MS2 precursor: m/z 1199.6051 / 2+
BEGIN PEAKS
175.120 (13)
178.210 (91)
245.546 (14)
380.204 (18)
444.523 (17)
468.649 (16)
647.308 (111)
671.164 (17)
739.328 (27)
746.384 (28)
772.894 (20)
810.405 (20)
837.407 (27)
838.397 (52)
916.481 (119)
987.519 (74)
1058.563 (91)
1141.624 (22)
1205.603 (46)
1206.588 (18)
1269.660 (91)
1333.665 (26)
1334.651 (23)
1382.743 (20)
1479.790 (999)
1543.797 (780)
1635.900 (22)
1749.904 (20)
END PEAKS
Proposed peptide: GLGLDENGVPIQM[+15.9949]AAGLVGQESAR
ID confidence: probable, 90%
Modified residues: oxidation on M13 | Calculated monoisotopic mass: 2397.1958 Da | Error: -0.1 ppm | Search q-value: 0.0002 | Measured neutral mass: 2397.196 Da | Order taken from the database: G1-V9, P10-I11, G16-L17, G19-A23
Fragment matches:
175.12 → y1
647.31 → y6
746.38 → y7
916.48 → y9
987.52 → y10
1058.56 → y11
1205.60 → y12
1333.67 → y13
1543.80 → y15
1269.66 → y13-CH4SO
1382.74 → y14-CH4SO
1479.79 → y15-CH4SO
739.33 → b8-NH3
837.41 → b9-H2O
838.40 → b9-NH3

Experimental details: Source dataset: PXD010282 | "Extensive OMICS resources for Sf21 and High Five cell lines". Species in the dataset: Spodoptera frugiperda and Trichoplusia ni. Sample details: strain: High Five; material: cells; extract: tryptic peptides, high pH reversed-phase prefractionated; method: MaxQuant Andromeda peak list, HCD FTMS. The peptides result from digestion with trypsin. Processing: isotope clusters collapsed and converted to charge 1; other peaks left as measured.